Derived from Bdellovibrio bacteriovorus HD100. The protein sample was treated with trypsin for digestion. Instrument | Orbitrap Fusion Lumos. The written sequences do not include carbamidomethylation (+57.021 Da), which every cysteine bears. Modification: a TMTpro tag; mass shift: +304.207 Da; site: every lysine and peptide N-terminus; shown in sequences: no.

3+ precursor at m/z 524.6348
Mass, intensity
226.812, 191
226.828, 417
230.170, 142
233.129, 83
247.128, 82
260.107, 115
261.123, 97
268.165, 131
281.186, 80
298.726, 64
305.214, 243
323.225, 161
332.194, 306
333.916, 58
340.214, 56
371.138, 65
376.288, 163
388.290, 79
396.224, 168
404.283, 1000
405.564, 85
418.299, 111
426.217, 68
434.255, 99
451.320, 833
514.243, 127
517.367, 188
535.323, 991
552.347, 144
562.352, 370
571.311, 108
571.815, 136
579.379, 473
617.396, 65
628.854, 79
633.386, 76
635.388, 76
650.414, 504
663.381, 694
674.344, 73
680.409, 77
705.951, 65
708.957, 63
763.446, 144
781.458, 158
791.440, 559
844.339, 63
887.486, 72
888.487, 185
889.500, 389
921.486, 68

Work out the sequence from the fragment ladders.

From precursor m/z 524.6348 and charge 3+, the neutral mass comes to 1570.883 Da.

y-ion series, C-terminus onward, starting at 19.018 (water plus a proton):
y1 451.320: +432.302 = K(+304.21)
y2 579.379: +128.059 = Q
y3 650.414: +71.035 = A
y4 781.458: +131.044 = M
How far from the last y ion to MH+? 790.43 = a gap, not read here

With a proton (1.007) as the starting point, the b ladder from the N-terminus reads:
b1 404.283: +403.276 = V with the terminal +304.21
b2 535.323: +131.040 = M
b3 663.381: +128.058 = Q
b4 791.440: +128.059 = Q

The matched peptide reads VMQQMAQK and has a calculated mass of 1570.882 Da.

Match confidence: confident
What each peak is: 260.107 is int(MQ), 305.214 is whole tag, 376.288 is a1, 404.283 is b1, 451.320 is y1, 535.323 is b2, 562.352 is y2-NH3, 579.379 is y2, 633.386 is y3-NH3, 635.388 is a3, 650.414 is y3, 663.381 is b3, 763.446 is y4-H2O, 781.458 is y4, 791.440 is b4